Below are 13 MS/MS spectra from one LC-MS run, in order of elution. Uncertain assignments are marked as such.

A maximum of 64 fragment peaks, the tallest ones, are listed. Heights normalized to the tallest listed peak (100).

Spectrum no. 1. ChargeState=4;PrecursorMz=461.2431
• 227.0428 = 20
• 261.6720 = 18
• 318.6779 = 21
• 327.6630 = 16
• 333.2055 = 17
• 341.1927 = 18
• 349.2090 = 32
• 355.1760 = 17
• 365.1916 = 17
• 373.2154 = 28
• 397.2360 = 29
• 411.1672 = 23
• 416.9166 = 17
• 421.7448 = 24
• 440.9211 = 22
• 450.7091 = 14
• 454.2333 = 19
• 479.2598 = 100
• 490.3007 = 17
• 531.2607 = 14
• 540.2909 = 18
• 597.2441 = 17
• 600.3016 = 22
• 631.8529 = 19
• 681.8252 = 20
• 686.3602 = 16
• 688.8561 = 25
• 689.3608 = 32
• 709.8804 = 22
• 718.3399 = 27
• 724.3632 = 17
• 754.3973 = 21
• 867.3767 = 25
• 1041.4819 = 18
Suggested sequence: RTGINFDGTSVGFTITR (low)
Ion assignments:
y7^2 397.2360
y4 490.3007
b6 689.3608
b14-18^2 718.3399

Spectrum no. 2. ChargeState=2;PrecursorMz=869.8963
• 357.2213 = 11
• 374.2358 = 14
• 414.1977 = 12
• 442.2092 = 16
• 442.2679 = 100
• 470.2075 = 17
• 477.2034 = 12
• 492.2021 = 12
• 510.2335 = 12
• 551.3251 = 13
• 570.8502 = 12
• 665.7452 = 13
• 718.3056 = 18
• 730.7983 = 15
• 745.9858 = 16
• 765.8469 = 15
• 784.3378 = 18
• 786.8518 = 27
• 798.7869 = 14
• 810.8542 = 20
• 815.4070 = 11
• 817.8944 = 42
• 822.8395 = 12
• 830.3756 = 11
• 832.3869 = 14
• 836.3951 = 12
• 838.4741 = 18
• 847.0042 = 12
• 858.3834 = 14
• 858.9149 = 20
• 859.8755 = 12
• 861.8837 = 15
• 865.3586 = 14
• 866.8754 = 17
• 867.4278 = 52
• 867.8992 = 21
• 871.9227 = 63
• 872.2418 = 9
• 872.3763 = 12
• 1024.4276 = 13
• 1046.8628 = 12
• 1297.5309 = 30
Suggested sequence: SSGHTNPDDISADPPTK (very low)
Ion assignments:
y4 442.2679
b5 470.2075
b10 1024.4276
b13 1297.5309

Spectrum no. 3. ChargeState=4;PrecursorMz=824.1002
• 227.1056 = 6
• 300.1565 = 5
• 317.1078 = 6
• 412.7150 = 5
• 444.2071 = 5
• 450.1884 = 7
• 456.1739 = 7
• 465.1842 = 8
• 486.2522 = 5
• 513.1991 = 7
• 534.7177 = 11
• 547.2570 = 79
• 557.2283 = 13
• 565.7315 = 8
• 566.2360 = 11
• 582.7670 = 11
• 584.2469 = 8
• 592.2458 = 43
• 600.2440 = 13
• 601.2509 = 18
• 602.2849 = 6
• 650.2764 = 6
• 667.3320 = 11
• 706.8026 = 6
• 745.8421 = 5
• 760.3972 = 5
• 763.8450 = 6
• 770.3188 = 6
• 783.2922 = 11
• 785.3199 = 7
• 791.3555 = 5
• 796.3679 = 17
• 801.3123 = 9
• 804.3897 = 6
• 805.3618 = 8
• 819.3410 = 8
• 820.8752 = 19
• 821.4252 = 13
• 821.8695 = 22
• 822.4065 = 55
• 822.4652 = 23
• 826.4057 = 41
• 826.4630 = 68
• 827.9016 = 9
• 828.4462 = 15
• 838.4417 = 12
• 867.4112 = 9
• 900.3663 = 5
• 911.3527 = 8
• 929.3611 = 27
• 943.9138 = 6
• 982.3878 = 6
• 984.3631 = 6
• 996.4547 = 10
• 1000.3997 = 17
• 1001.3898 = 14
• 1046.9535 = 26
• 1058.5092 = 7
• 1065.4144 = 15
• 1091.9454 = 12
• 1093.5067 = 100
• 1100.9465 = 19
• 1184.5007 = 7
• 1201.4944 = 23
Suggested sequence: IGEHM[Oxidation]SGGSGGGSAPGGGSEGGSDQAPEAEYEEVK (high)
Precursor mass error: +0.6 ppm
Matched intensity: 46%
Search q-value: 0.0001
Ion assignments:
b3 300.1565
GGSD internal 317.1078
y4-18 486.2522
y9^2 547.2570
b13^2 565.7315
b5-18 566.2360
b5 584.2469
b14-18^2 592.2458
b14^2 601.2509
y5 667.3320
b17^2 706.8026
b8 785.3199
y6 796.3679
y7 867.4112
b22^2 900.3663
y8 996.4547
b24^2 1001.3898
y21^2 1046.9535
b25^2 1065.4144
b26-18^2 1091.9454
y9 1093.5067
b26^2 1100.9465
b14 1201.4944

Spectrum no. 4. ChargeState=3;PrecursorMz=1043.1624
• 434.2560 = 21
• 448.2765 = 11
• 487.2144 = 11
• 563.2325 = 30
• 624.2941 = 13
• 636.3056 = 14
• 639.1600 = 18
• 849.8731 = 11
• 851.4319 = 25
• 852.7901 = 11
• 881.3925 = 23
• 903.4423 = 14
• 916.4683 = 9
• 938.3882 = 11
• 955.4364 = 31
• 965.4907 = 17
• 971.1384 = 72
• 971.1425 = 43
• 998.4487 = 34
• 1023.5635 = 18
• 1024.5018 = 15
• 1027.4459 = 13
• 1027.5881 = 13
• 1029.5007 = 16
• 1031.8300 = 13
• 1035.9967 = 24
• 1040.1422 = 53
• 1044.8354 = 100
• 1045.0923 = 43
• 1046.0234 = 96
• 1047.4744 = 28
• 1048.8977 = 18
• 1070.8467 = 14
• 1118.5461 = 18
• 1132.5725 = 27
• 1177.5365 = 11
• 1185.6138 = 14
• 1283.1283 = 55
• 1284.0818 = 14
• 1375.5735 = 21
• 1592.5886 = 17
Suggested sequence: TDGSTTPAYAHGQHHSIFSPATGAVSDSSLK (low)
Ion assignments:
y4 434.2560
b6 563.2325
y6 636.3056
b17^2 881.3925
y29^3 971.1384
b19^2 998.4487
y12 1132.5725
y25^2 1283.1283

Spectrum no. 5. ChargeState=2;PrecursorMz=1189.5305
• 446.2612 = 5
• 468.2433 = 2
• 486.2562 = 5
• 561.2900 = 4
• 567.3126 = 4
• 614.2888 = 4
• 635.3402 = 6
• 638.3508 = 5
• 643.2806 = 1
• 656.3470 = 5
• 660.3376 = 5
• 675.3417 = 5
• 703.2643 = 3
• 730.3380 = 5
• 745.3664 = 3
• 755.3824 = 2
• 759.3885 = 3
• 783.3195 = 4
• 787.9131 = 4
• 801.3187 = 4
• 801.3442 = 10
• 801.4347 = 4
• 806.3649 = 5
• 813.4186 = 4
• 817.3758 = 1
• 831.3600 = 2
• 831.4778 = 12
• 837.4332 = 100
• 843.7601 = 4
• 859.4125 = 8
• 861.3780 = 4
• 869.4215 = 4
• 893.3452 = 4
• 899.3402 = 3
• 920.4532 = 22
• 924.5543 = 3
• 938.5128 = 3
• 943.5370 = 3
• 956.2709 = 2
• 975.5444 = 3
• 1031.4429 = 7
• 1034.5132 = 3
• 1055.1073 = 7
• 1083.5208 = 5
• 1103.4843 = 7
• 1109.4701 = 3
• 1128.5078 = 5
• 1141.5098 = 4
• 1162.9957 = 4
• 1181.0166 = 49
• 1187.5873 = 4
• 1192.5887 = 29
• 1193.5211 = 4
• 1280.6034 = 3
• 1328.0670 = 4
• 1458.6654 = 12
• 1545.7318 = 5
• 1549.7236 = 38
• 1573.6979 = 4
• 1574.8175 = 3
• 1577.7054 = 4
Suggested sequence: TAENNGDVTQNSNQVMNDIGEK (high)
Precursor mass error: +0.5 ppm
Matched intensity: 22%
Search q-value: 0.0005
Ion assignments:
y4 446.2612
y5 561.2900
y6 675.3417
y13-17^2 730.3380
b8-18 783.3195
b8 801.3442
y7 806.3649
y20^2 1103.4843
parent-17^2 1181.0166
y13-18 1458.6654
y14 1577.7054

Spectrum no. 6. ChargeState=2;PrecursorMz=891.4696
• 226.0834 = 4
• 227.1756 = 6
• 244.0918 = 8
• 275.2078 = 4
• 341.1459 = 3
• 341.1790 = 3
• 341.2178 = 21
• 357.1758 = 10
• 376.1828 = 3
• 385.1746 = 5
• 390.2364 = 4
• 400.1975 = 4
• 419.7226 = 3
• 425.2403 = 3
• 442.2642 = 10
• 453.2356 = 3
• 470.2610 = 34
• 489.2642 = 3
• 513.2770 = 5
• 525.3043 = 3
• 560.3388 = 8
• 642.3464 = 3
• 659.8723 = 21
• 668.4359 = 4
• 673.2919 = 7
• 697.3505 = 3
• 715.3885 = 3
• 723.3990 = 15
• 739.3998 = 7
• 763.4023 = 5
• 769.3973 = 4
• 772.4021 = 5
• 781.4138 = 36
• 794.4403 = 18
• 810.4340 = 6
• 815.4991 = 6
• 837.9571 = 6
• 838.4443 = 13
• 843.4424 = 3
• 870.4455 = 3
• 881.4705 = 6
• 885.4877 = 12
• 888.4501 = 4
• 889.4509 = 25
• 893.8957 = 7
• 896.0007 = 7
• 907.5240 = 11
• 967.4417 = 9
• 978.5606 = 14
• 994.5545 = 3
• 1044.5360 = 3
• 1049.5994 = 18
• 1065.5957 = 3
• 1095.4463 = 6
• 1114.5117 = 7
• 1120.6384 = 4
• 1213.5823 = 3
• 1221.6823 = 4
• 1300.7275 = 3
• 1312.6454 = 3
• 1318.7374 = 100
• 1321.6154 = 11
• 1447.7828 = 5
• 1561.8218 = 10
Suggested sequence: LKVEVVFPVSSDSM[Oxidation]TK (high)
Precursor mass error: -1.9 ppm
Matched intensity: 6%
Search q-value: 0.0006
Ion assignments:
b12-17^2 642.3464
b6 668.4359
b7 815.4991
y9 967.4417
y10 1114.5117
y11 1213.5823
b12 1300.7275
y12 1312.6454

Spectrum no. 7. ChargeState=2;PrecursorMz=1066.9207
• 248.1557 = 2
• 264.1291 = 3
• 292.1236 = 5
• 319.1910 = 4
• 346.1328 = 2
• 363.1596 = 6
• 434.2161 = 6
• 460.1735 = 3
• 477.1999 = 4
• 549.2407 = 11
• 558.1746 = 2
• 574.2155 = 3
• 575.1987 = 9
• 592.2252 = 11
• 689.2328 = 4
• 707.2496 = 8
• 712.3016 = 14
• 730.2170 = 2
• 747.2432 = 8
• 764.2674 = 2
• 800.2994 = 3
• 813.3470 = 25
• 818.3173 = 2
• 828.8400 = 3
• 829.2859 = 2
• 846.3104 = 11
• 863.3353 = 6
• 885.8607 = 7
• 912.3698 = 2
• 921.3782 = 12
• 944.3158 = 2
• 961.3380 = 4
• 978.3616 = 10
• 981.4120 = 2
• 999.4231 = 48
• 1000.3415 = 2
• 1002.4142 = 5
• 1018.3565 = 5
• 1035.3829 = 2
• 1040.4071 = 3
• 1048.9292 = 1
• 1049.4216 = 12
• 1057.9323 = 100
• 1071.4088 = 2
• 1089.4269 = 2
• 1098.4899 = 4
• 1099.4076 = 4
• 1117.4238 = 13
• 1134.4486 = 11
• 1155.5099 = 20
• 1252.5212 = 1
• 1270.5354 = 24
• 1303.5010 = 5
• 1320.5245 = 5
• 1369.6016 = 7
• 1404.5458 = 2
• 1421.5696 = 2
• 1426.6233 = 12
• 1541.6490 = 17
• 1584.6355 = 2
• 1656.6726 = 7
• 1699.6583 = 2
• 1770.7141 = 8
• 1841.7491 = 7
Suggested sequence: no reliable match

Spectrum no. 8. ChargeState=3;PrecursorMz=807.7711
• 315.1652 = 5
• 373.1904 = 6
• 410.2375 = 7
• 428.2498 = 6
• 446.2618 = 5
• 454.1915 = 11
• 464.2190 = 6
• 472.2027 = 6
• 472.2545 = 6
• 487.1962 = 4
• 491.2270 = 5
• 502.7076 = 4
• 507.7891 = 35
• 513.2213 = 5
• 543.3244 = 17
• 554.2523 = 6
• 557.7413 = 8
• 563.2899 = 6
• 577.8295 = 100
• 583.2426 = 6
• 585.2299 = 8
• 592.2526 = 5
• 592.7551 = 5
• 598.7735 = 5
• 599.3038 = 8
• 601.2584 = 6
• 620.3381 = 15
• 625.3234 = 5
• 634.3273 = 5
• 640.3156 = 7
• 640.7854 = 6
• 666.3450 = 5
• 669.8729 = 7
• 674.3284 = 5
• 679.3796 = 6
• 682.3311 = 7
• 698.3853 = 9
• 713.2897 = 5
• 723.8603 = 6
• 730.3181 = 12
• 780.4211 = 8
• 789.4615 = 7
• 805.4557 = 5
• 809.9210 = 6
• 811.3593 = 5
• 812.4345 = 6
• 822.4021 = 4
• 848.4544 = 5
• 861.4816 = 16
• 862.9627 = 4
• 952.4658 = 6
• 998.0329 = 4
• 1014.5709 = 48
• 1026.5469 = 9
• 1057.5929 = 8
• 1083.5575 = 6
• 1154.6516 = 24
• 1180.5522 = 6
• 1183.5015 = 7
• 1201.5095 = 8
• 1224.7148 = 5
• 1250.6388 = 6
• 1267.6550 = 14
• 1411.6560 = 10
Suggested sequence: QVSLPTATLDGPSPPVGALSSALSR (high)
Precursor mass error: +0.2 ppm
Matched intensity: 43%
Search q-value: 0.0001
Source protein: 1-deoxy-D-xylulose-5-phosphate synthase, chloroplastic (DXS, Q38854)
Location: 249-273
Ion assignments:
b3 315.1652
b4-18 410.2375
b4 428.2498
y12^2 577.8295
PTATLD internal 599.3038
y6 620.3381
y14^2 669.8729
b7-18 679.3796
y15^2 698.3853
b8-18 780.4211
y17^2 812.4345
y9 861.4816
y18^2 862.9627
b10 1026.5469
y11 1057.5929
b11 1083.5575
y12 1154.6516
b13-17 1250.6388
b13 1267.6550

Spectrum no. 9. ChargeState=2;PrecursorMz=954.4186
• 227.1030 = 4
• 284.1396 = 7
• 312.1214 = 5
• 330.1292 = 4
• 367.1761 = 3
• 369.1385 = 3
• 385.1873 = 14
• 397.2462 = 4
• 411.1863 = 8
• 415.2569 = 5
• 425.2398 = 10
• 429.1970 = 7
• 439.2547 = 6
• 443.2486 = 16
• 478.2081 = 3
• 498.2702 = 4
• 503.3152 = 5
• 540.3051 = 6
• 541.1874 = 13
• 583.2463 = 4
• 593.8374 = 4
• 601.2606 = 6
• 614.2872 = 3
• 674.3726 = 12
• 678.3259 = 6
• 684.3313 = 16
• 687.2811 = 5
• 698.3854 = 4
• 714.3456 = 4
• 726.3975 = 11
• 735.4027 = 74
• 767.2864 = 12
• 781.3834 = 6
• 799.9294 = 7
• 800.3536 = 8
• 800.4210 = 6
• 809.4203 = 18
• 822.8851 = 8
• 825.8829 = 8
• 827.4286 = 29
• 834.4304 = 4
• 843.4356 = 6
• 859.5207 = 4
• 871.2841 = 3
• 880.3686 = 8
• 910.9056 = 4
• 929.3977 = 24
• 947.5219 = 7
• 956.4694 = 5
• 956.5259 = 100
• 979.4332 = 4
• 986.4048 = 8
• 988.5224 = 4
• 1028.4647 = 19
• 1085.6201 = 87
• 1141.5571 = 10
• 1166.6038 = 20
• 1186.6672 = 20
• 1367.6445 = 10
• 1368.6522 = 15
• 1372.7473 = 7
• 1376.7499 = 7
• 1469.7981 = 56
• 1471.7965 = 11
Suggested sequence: [Gln->pyro-Glu]-QQEGDPELVEDAEFYR (high)
Precursor mass error: +0.3 ppm
Matched intensity: 18%
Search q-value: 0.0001
Ion assignments:
b3 369.1385
b5 541.1874
y4 614.2872
y11^2 684.3313
b7 767.2864
y6 800.3536
b8 880.3686
y7 929.3977
b9 979.4332
y8 1028.4647
y9 1141.5571
y11 1367.6445
y11 iso1 1368.6522

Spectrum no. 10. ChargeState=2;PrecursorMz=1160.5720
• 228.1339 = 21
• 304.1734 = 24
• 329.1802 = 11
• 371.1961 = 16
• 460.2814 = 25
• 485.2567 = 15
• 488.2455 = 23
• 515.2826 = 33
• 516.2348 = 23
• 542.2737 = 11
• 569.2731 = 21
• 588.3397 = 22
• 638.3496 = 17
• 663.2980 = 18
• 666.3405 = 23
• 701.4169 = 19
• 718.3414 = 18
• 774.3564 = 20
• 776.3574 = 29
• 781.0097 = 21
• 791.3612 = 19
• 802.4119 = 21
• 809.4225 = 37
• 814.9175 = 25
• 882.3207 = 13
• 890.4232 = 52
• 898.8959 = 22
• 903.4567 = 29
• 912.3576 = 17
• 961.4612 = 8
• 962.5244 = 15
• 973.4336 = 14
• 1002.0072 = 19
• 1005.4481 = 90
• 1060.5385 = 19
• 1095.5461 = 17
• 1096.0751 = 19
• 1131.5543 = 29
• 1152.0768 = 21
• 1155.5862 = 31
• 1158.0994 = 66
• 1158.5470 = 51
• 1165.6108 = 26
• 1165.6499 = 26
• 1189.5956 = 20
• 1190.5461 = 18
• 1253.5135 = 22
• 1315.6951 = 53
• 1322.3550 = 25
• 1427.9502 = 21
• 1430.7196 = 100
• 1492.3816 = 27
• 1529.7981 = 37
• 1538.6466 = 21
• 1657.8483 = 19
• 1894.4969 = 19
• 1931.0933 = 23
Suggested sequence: EDSIAFQVDPSMDLALQELAK (high)
Precursor mass error: -0.4 ppm
Matched intensity: 34%
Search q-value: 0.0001
Ion assignments:
LQE internal 371.1961
y4 460.2814
b5 516.2348
y5 588.3397
b6 663.2980
y6 701.4169
b7 791.3612
b8 890.4232
b9 1005.4481
parent-17^2 1152.0768
y12 1315.6951
y13 1430.7196
y14 1529.7981
y15 1657.8483

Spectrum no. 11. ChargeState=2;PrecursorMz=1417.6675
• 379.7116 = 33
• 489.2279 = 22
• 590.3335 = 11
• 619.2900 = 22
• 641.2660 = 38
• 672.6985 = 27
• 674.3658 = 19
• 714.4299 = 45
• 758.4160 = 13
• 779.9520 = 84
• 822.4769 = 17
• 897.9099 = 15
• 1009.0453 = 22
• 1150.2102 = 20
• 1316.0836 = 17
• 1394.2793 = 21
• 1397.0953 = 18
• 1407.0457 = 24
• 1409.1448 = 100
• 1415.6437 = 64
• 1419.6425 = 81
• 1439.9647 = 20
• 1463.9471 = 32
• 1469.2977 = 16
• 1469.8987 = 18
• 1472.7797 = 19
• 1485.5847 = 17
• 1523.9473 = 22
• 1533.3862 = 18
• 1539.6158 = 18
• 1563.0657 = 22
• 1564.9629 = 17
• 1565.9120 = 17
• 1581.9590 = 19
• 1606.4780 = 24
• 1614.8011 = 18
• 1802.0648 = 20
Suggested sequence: no peptide assigned

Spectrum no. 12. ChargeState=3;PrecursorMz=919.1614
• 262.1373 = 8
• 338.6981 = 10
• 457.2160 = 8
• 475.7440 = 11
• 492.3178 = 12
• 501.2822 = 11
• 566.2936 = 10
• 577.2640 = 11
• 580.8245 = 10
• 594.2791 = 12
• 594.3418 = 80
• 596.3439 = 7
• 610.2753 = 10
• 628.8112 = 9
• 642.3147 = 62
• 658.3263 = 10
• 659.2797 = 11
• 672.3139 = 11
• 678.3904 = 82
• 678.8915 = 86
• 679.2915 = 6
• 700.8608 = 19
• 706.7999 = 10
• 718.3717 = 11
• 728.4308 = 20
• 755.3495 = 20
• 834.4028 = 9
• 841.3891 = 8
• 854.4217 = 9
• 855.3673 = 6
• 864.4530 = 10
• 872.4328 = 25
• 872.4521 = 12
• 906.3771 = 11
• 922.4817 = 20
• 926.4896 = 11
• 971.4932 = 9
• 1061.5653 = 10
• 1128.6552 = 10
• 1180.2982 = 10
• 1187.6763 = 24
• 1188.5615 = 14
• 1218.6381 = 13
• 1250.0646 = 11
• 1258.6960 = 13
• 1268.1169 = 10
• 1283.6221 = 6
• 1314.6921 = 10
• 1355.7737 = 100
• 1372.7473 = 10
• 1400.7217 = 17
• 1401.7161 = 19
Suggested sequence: VGQMLSIQDESLVPAPILNALEYVR (high)
Precursor mass error: -0.1 ppm
Matched intensity: 50%
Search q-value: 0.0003
Ion assignments:
PAPIL internal 492.3178
y4 566.2936
y10^2 594.3418
y12^2 678.3904
y12^2 iso1 678.8915
y7 864.4530
y19-18^2 1061.5653
y10 1187.6763
b11 1188.5615
y11 1258.6960
b12-18 1283.6221
y12 1355.7737
b13 1400.7217
b13 iso1 1401.7161

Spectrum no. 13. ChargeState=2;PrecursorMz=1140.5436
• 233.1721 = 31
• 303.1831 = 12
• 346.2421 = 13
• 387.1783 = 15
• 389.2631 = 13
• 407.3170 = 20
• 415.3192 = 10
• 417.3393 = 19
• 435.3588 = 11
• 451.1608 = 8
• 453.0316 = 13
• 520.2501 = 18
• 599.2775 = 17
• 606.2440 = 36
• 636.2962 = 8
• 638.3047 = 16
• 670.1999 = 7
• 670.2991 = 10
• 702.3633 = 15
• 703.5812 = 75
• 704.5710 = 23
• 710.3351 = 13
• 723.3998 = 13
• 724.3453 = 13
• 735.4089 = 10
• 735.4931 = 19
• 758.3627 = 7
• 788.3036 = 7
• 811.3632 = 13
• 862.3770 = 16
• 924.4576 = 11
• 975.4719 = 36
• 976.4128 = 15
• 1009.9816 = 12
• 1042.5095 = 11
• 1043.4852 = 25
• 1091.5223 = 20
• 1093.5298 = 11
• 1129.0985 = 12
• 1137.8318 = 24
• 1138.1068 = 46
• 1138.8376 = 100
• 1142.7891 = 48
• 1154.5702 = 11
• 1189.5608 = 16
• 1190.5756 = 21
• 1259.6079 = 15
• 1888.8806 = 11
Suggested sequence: EVEFEDLIDVTEEIVQELM (high)
Precursor mass error: -1.8 ppm
Matched intensity: 14%
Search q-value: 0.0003
Ion assignments:
y4 520.2501
b7 862.3770
b8 975.4719
y9 1091.5223
b10 1189.5608
y10 1190.5756
b16 1888.8806

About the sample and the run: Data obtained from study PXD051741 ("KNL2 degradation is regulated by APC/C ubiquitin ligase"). Species of origin: Arabidopsis thaliana. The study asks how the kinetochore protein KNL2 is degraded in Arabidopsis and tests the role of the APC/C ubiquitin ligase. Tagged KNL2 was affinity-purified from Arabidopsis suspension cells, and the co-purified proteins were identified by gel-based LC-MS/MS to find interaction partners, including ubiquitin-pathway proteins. Sample details: extract: IgG bead affinity purification, in-gel tryptic digest. The peptides result from digestion with trypsin. Data acquired on maXis.